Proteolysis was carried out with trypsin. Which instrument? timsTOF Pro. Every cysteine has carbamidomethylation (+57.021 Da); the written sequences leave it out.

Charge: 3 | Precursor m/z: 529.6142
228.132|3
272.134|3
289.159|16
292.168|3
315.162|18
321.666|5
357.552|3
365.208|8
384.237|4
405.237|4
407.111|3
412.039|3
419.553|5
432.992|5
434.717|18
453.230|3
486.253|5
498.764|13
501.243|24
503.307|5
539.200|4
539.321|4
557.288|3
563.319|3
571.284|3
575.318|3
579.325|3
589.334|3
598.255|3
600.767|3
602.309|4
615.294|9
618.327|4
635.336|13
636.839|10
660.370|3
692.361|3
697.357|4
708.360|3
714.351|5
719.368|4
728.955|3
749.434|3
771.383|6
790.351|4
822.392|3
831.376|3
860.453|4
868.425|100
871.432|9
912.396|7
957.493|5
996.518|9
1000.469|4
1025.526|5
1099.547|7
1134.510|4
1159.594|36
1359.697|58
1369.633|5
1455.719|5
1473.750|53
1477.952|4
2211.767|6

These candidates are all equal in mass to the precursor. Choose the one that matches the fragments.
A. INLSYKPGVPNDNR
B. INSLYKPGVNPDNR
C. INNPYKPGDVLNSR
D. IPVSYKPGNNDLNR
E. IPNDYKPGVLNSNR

B; INSLYKPGVNPDNR. Matches (b and y ions) = 12 for A, 15 for B, 3 for C, 2 for D and 2 for E.

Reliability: near certain, 99%
Identified fragments: 868.425 y8, 1359.697 y12, 1473.750 y13, 1159.594 y10, 501.243 y4, 315.162 b3, 434.717 y8^2, 289.159 y2, 498.764 y9^2, 636.839 y11^2, 996.518 y9, 615.294 y5, 771.383 y7, 714.351 y6, 1455.719 y13-H2O, 272.134 y2-NH3, 598.255 y5-NH3, 571.284 y10-H2O^2, 228.132 b2